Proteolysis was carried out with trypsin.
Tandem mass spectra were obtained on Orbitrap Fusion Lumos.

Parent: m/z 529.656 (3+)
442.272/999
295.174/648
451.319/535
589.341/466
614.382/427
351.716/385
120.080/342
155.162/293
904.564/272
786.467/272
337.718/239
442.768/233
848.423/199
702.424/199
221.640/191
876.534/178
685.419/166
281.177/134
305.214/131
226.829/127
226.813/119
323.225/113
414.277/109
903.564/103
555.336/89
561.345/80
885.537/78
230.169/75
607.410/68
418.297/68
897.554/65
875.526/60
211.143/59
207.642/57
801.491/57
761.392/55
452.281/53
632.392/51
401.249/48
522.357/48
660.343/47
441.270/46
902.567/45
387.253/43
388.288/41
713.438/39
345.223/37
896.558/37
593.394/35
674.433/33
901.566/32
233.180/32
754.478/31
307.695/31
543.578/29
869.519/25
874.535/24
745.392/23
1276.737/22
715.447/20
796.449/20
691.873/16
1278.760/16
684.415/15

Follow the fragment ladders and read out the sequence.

Precursor neutral mass is 1585.946 Da (m/z 529.656, charge state 3+).

y ladder from the C-terminus, baseline water + proton = 19.018:
y1 451.319: +432.301 = K(+304.21)
y2 614.382: +163.063 = Y
y3 685.419: +71.037 = A
y4 786.467: +101.048 = T
y5 885.537: +99.070 = V
Whole peptide (MH+) minus the last y ion: 701.42 = an unresolved gap

In the b series, reading runs from the N-terminus and begins at a proton (1.007):
b1 442.272: +441.265 = H with the terminal +304.21
b2 589.341: +147.069 = F
b3 702.424: +113.083 = L/I
b4 801.491: +99.067 = V

Peptide matched to the spectrum: (tmtpro)-HFLVTAYK(tmtpro), computed mass 1585.948 Da. These steps cannot tell L from I.

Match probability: 0.99
Ion assignments:
y1	451.319
y2	614.382
y2^2	307.695
y3	685.419
y4	786.467
y5	885.537
b1	442.272
b1^2	221.640
b2	589.341
b2^2	295.174
b3	702.424
b3^2	351.716
b4	801.491
b4^2	401.249
b3-18	684.415
b5-18^2	442.768
a1	414.277
a2	561.345
a3	674.433
imm F	120.080
cleaved tag	305.214